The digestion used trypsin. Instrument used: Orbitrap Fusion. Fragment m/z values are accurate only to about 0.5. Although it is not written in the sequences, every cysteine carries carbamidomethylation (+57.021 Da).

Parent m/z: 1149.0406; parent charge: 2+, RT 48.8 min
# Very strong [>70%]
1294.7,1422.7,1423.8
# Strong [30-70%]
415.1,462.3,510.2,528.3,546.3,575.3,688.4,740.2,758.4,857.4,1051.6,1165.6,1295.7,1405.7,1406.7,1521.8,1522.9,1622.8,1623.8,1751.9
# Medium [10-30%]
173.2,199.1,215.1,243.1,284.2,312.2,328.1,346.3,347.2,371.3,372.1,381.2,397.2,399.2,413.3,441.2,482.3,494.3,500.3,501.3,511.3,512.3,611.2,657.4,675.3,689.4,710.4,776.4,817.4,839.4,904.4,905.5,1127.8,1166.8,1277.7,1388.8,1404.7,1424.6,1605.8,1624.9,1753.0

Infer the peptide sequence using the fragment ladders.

In neutral form, the 2+ precursor at m/z 1149.0406 has a mass of 2296.067 Da.

Reading the y ions from the C-terminus, with water plus a proton (19.018) as the start:
y 347.2: +328.2 = a gap of unknown composition
y 462.3: +115.1 = D
y 575.3: +113.0 = L/I
y 688.4: +113.1 = L/I
y 817.4: +129.0 = E
y 904.4: +87.0 = S
y 1051.6: +147.2 = F
y 1165.6: +114.0 = N
y 1294.7: +129.1 = E
y 1422.7: +128.0 = K/Q
y 1521.8: +99.1 = V
y 1622.8: +101.0 = T
y 1751.9: +129.1 = E
Whole peptide (MH+) minus the last y ion: 545.2 = a gap of unknown composition

b series, N-terminal residue first, counted from a proton (1.007):
b 346.3: +345.3 = a gap of unknown composition
b 546.3: +200.0 = a gap that may be A + E, or L/I + S, or T + V (this step gives no order)
b 675.3: +129.0 = E
b 776.4: +101.1 = T

Putting the steps together: <345.3><200.0>ETV(K/Q)ENFSELLD<328.2>. This is not a full sequence. I and L are not distinguished.

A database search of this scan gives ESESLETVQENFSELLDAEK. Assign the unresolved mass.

345.3: ESE, 345.117 by calculation
200.0: SL, 200.116 by calculation
328.2: AEK, 328.175 by calculation
Peptide mass: 2296.059 Da (calculated).

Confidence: 99%
Peak annotations:
ion	m/z
y12	1422.7
y12 M+1	1423.8
y11	1294.7
y12-NH3	1405.7
y14 M+1	1623.8
y14	1622.8
y4	462.3
y13	1521.8
y11 M+1	1295.7
b4-H2O	415.1
y12-NH3 M+1	1406.7
y13 M+1	1522.9
b7-H2O	758.4
b5-H2O	528.3
y10	1165.6
y6	688.4
b8-H2O	857.4
y9	1051.6
y5	575.3
b5	546.3
y15	1751.9
b3-H2O	328.1
y8	904.4
b6-H2O	657.4
b2-H2O	199.1
y15 M+1	1753.0
y10 M+1	1166.8
y3	347.2
b7	776.4
y12-H2O	1404.7
y7	817.4
b3	346.3
y14-NH3	1605.8
y6 M+1	689.4
b6	675.3
y11-NH3	1277.7